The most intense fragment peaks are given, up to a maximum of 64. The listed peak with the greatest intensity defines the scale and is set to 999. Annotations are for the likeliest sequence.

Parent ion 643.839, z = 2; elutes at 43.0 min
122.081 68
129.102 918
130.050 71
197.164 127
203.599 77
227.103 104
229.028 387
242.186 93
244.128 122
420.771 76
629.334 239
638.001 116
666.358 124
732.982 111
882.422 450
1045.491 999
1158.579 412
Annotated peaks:
* 666.358 = y6
* 882.422 = y8
* 1045.491 = y9
* 1158.579 = y10
* 242.186 = b2
Matches:
1. KLYSESLARYG | 90%
Mods: none
Calculated mass: 1285.6667 Da
Intensity explained: 46%
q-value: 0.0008
Residues the ladder does not order: S4-E5, S6-G11

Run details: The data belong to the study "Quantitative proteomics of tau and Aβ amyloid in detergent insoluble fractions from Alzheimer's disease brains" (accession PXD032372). Source organism: Homo sapiens. The sample: material: frontal cortex; clinical group: Alzheimer's disease. Digested with Lys-N. These are HCD spectra acquired on Orbitrap Eclipse.